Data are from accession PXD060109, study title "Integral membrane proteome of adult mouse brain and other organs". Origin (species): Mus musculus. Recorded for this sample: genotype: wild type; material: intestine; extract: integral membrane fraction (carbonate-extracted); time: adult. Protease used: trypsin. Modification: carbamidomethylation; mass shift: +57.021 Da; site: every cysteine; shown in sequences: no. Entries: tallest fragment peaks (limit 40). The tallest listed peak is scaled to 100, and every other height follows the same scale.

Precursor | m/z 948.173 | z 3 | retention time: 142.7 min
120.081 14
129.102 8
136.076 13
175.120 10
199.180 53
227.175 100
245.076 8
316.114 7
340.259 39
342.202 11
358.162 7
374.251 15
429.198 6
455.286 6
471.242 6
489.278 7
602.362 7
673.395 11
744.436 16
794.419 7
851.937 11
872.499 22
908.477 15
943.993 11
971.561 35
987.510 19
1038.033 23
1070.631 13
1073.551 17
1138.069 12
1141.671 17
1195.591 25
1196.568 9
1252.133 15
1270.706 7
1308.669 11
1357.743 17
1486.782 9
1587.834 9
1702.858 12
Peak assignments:
175.120: y(1)
199.180: a(2)
227.175: b(2)
245.076: internal DE
316.114: internal DEA
340.259: b(3)
342.202: internal LLD
358.162: internal LDE
374.251: y(3)
429.198: internal LDEA
455.286: internal LLLD
471.242: internal LLDE
489.278: y(4)
602.362: y(5)
673.395: y(6)
744.436: y(7)
794.419: y(15)²⁺
851.937: y(16)²⁺
872.499: y(8)
908.477: y(17)²⁺
943.993: y(18)²⁺
971.561: y(9)
987.510: y(19)²⁺
1038.033: y(20)²⁺
1070.631: y(10)
1073.551: y(21)²⁺
1138.069: y(22)²⁺
1141.671: y(11)
1195.591: y(23)²⁺
1252.133: y(24)²⁺
1270.706: y(12)
1308.669: y(25)²⁺
1357.743: y(13)
1486.782: y(14)
1587.834: y(15)
1702.858: y(16)
Peptide candidates: {"ILLLDEATSALDTESEAVVQAALDKAR": "99%"}
Theoretical neutral mass: 2841.4971 Da | Matched intensity: 93% | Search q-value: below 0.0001 | Measured neutral mass: 2841.497 Da | Order taken from the database: K25-A26